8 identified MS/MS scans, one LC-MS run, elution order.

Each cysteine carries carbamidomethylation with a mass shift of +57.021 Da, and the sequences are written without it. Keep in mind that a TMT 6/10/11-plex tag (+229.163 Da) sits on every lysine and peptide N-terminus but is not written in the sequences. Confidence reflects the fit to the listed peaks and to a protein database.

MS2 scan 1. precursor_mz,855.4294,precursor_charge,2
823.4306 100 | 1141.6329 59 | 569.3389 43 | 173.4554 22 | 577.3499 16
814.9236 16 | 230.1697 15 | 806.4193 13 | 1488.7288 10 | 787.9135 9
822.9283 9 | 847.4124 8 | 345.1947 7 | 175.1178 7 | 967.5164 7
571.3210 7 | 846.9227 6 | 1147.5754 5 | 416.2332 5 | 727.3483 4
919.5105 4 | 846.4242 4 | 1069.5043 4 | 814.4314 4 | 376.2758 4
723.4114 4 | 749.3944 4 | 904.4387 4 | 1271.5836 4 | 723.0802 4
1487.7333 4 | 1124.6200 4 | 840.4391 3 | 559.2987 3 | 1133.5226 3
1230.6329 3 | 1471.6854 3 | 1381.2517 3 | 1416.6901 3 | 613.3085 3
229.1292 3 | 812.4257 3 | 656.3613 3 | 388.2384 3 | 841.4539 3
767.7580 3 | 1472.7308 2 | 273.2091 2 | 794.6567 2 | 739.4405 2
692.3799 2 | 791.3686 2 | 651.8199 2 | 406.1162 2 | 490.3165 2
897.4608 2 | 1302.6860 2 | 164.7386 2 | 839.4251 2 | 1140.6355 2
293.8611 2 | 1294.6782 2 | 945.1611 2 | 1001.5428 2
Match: DAM[Oxidation]NNLGGDSNK (very high, 99%)
Fragment annotation: p-CH4SO 2+ 823.43; y3 577.35; intact tag 230.17; y6 806.42; b1 345.19; p-NH3 2+ 846.92; y9 1147.58; b2 416.23; y7 919.51; p-H2O 2+ 846.42; b9-CH4SO 1069.50; y1 376.28; y5 749.39; b6 904.44; b6-CH4SO 840.44; b9 1133.52; y10-CH4SO 1230.63; a2 388.24; y4 692.38; b5 791.37; y2 490.32; b7-CH4SO 897.46

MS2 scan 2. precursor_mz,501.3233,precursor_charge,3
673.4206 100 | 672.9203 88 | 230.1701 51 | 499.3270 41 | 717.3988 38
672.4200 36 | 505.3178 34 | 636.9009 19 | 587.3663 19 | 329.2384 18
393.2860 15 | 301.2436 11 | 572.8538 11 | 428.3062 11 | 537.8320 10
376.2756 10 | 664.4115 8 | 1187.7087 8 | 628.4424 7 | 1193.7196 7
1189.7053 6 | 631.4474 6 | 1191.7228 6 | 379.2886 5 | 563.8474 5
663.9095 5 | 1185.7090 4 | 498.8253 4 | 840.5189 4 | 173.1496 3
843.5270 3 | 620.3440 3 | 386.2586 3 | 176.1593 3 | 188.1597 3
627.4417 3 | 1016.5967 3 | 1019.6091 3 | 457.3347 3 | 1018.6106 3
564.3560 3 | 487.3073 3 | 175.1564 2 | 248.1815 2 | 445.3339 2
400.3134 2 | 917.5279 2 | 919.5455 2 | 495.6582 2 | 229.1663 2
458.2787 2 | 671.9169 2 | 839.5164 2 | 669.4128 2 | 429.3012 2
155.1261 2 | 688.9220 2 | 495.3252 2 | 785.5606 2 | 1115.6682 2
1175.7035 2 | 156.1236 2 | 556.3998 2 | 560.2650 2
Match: VVKPDEK (very high, 99%)
Fragment annotation: intact tag 230.17; b5 2+ 499.33; y4 717.40; y2 505.32; y6 2+ 587.37; b1 329.24; b3 2+ 393.29; a1 301.24; b2 428.31; y5 2+ 537.83; y1 376.28; b6 2+ 563.85; y3 620.34; y2-H2O 487.31; a2 400.31; int. VKPD 669.41; b3 785.56

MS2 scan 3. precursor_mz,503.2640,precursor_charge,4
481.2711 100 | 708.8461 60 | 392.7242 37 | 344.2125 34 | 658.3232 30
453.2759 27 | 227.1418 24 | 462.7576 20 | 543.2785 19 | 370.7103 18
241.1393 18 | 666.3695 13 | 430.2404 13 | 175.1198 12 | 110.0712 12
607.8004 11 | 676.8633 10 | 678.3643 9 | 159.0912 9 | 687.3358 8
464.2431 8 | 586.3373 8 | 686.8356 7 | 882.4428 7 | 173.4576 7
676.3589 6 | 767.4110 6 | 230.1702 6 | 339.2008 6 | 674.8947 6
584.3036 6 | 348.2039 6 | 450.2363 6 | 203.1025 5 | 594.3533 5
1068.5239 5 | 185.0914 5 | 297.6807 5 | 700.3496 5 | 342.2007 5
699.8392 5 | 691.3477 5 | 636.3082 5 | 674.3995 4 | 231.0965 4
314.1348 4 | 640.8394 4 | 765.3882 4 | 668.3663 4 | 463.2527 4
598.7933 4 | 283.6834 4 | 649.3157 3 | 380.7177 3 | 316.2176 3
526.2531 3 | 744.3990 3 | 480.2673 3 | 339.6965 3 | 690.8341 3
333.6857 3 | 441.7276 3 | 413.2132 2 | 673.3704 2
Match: NHITTEWDTPRPSAR (very high, 99%)
Fragment annotation: b2 481.27; y12 2+ 708.85; y7 2+ 392.72; b1 344.21; y11 2+ 658.32; a2 453.28; y9 2+ 543.28; b2 2+ 241.14; y6-NH3 666.37; y4 430.24; y1 175.12; immonium H 110.07; y10 2+ 607.80; immonium W 159.09; b2-NH3 464.24; y5 586.34; y8-NH3 882.44; y7-NH3 767.41; intact tag 230.17; b4-H2O 2+ 339.20; b4 2+ 348.20; y8 2+ 450.24; int. TT 203.10; b3 594.35; y9-NH3 1068.52; int. PS 185.09; b3 2+ 297.68; y6 2+ 342.20; y12-H2O 2+ 699.84; int. TE 231.10; int. DTP 314.13; y13 2+ 765.39; b6 2+ 463.25; y10-H2O 2+ 598.79; y11-H2O 2+ 649.32; a1 316.22; b4-NH3 2+ 339.70; y6-NH3 2+ 333.69; y8-NH3 2+ 441.73; y4-NH3 413.21

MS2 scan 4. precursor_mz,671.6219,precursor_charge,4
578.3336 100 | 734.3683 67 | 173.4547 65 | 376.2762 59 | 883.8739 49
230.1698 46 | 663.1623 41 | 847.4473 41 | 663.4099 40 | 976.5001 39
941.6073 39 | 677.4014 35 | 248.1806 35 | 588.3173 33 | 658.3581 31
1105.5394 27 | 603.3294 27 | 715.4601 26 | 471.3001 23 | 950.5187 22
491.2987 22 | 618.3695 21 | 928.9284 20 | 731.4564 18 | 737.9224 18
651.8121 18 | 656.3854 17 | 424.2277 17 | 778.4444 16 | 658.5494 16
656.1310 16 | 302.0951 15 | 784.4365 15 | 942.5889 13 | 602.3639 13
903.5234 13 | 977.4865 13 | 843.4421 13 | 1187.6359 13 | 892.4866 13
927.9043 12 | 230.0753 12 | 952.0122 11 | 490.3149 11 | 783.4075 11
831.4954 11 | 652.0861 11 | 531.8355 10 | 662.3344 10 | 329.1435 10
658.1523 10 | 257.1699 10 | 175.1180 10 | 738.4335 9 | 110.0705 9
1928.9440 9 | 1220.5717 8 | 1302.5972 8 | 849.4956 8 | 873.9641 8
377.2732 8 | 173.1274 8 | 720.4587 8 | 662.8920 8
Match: QTEPVSDEEIEIKDVHK (high, 90%)
Fragment annotation: y1 376.28; intact tag 230.17; b3 588.32; y12 2+ 950.52; b5 784.44; y2 2+ 257.17; immonium H 110.07; y10 2+ 849.50; y8 2+ 720.46

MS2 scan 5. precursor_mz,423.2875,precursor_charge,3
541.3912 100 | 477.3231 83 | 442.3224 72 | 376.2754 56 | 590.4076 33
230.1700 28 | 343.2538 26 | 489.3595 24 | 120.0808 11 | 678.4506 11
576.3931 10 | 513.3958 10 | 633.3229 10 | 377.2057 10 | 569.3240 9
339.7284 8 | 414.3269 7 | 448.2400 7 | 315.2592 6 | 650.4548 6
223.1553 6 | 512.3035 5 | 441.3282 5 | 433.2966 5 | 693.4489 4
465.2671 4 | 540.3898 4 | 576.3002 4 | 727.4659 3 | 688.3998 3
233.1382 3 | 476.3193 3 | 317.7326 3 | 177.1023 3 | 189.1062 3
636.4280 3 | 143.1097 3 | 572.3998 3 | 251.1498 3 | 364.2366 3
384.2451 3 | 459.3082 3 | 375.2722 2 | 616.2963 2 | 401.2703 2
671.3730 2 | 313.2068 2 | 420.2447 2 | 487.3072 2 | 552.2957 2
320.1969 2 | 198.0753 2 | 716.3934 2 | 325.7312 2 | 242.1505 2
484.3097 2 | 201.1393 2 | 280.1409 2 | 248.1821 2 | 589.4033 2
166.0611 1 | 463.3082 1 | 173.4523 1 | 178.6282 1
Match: LVVHITK (very high, 99%)
Fragment annotation: b3 541.39; y2 477.32; b2 442.32; y1 376.28; y3 590.41; intact tag 230.17; b1 343.25; b4 678.45; a3 513.40; b4 2+ 339.73; a2 414.33; a1 315.26; a4 650.45; int. HI-CO 223.16; y4 727.47; y3-H2O 572.40; int. HI 251.15; y4 2+ 364.24; y2-H2O 459.31; y6 2+ 463.31
Another precursor seems to contribute: M[Oxidation]AQGFLK, charge 3, m/z 423.59; its peaks: b2 448.24; y2 489.36; b3 576.30; b4 633.32; y3 636.43; y4 693.45

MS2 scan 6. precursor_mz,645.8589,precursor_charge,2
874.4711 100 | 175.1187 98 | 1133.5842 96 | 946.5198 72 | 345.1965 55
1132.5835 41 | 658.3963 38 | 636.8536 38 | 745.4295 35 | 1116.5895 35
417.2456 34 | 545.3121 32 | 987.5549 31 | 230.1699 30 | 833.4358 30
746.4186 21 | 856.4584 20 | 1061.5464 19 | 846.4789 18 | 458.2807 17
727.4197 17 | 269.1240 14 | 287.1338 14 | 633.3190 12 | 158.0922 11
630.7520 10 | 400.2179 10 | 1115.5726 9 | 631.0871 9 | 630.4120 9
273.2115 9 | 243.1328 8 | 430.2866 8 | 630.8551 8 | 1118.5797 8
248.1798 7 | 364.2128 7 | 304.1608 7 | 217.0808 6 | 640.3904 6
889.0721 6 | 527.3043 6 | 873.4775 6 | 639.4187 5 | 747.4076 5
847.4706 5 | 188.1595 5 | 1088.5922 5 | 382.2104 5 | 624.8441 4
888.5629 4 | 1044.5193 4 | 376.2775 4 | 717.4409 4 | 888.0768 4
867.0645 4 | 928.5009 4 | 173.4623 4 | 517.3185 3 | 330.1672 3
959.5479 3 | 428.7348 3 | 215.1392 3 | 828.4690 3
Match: DLSLSELER (very high, 99%)
Fragment annotation: b6 874.47; y1 175.12; y8 946.52; b1 345.20; b4 658.40; p-H2O 2+ 636.85; b5 745.43; b8 1116.59; y3 417.25; b3 545.31; b7 987.55; intact tag 230.17; y7 833.44; b6-H2O 856.46; a6 846.48; b2 458.28; b5-H2O 727.42; y2-NH3 287.13; y5 633.32; y1-NH3 158.09; y3-NH3 400.22; int. EL 243.13; a2 430.29; y2 304.16; int. SE 217.08; b4-H2O 640.39; b3-H2O 527.30; y8-H2O 928.50; a3 517.32; int. LSE 330.17; int. EL-CO 215.14

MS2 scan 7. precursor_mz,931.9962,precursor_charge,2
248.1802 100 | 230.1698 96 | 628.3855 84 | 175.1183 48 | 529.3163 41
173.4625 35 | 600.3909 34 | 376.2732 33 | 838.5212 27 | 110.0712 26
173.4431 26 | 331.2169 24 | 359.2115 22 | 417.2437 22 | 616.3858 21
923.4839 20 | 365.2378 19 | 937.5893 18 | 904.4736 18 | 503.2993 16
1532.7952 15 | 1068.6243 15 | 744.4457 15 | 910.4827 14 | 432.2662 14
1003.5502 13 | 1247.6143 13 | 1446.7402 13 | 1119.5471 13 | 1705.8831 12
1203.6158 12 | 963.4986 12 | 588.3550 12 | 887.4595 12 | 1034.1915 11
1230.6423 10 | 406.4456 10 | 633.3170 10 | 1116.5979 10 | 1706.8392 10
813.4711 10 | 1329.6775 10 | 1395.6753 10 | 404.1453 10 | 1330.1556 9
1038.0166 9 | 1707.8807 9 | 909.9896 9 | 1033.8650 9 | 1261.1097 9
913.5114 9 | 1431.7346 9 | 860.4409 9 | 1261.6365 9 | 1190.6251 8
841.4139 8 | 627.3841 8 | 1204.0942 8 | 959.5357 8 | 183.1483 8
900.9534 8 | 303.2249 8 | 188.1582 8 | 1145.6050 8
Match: TTALQCVLNTDIER (very high, 99%)
Fragment annotation: intact tag 230.17; y1 175.12; b1 331.22; y3 417.24; b4 616.39; p-NH3 2+ 923.48; b6 904.47; b3 503.30; y13 1532.80; b5 744.45; b2 432.27; b7 1003.55; y10 1247.61; b11 1446.74; y9 1119.55; b6-NH3 887.46; y5 633.32; y12 1431.73; y7 860.44; a1 303.22

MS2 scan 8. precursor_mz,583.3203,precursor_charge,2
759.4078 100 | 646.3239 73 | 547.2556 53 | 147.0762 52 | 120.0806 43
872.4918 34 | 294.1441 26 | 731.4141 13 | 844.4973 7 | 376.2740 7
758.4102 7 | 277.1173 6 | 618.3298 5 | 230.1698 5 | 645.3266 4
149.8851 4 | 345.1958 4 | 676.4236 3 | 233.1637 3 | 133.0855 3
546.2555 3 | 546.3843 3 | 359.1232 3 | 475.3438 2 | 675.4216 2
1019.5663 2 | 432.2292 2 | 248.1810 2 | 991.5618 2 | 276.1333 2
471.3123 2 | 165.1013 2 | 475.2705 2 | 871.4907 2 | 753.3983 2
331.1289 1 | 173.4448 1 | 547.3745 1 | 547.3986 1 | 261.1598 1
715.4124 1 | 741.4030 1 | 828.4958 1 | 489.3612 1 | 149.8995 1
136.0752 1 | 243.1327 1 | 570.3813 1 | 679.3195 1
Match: DSDVLLFQ (very high, 99%)
Fragment annotation: b5 759.41; b4 646.32; b3 547.26; y1 147.08; immonium F 120.08; b6 872.49; y2 294.14; a5 731.41; a6 844.50; y2-NH3 277.12; a4 618.33; intact tag 230.17; b1 345.20; int. LF-CO 233.16; b7 1019.57; b2 432.23; a7 991.56; y2-H2O 276.13; int. LF 261.16; b5-H2O 741.40

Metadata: Sample origin: Arabidopsis thaliana. Conditions of this sample: material: seedling. Digestion of the proteins employed trypsin. Instrument: Q Exactive, HCD.